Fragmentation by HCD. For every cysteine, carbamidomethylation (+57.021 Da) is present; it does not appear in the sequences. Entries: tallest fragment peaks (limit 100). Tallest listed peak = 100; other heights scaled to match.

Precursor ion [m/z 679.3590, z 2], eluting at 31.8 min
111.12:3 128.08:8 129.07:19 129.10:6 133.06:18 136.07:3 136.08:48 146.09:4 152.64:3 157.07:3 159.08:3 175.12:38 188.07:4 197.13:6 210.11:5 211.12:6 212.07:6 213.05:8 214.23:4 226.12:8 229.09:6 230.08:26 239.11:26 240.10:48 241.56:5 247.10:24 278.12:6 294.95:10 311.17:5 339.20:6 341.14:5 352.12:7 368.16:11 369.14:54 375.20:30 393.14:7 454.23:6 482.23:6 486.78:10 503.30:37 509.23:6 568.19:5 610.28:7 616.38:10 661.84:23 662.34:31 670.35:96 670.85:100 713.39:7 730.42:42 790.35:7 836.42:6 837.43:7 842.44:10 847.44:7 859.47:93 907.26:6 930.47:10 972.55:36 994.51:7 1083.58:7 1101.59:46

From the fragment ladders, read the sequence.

The precursor at m/z 679.3590, charge 2+, has a neutral mass of 1356.703 Da.

The y ladder begins at 19.018 (water plus a proton) and is read from the C-terminus:
y1 175.12: +156.10 = R
y3 375.20: +200.08 = a gap that fits A + E (order open)
y4 503.30: +128.10 = K
y5 616.38: +113.08 = L/I
y6 730.42: +114.04 = N
y7 859.47: +129.05 = E
y8 972.55: +113.08 = L/I
y9 1101.59: +129.04 = E
MH+ - last y ion: 256.12 = a mass that would fit Q + Q

So far the sequence reads {256.12}ELENLK{200.08}R, with masses in place of the unread parts. Each L may be isoleucine.

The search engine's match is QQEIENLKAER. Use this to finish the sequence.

QQ weighs 256.117, for the gap of 256.12.
AE weighs 200.080, for the gap of 200.08.
Total: 1356.700 Da calculated, 1356.703 Da from the precursor.

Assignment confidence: 0.99
Assigned peaks: 175.12 y1, 239.11 b2-18, 240.10 b2-17, 368.16 b3-18, 369.14 b3-17, 375.20 y3, 482.23 b4-17, 486.78 y8(2+), 503.30 y4, 610.28 b5-18, 616.38 y5, 670.35 precursor-18(2+), 670.85 precursor-17(2+), 713.39 y6-17, 730.42 y6, 842.44 y7-17, 859.47 y7, 972.55 y8, 1083.58 y9-18, 1101.59 y9